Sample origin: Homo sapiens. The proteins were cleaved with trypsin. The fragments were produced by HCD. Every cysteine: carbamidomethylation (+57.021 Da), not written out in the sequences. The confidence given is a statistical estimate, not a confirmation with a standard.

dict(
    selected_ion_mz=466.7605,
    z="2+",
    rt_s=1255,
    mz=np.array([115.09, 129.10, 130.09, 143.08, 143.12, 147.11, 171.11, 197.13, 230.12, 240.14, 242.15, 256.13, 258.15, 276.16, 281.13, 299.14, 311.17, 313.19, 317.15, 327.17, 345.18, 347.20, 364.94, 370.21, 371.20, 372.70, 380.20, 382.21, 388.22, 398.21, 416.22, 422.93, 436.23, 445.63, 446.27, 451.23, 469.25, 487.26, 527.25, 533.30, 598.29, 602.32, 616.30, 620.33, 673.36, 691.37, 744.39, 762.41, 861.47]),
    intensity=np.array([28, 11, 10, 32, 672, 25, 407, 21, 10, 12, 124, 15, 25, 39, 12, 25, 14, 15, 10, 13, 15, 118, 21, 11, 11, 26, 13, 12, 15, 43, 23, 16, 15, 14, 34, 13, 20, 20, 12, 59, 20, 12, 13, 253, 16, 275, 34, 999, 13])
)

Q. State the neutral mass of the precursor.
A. Neutral mass = 2 × (m/z − 1.00728) = 931.506 Da.

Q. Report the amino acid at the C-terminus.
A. Lysine, i.e. K.

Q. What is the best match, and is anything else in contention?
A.
* AVAASSVAEK	secure, 99%

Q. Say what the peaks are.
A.
  115.09 internal AA-CO
  129.10 y1-H2O+
  130.09 y1-NH3+
  143.08 internal AA
  143.12 a2+
  147.11 y1+
  171.11 b2+
  230.12 internal AAS
  242.15 b3+
  258.15 y2-H2O+
  276.16 y2+
  313.19 b4+
  317.15 internal AASS
  345.18 internal ASSV
  347.20 y3+
  372.70 y8-H2O++
  382.21 b5-H2O+
  446.27 y4+
  469.25 b6-H2O+
  487.26 b6+
  533.30 y5+
  602.32 y6-H2O+
  620.33 y6+
  673.36 y7-H2O+
  691.37 y7+
  744.39 y8-H2O+
  762.41 y8+
  861.47 y9+

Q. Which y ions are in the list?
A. y1, y2, y3, y4, y5, y6, y7, y8 and y9.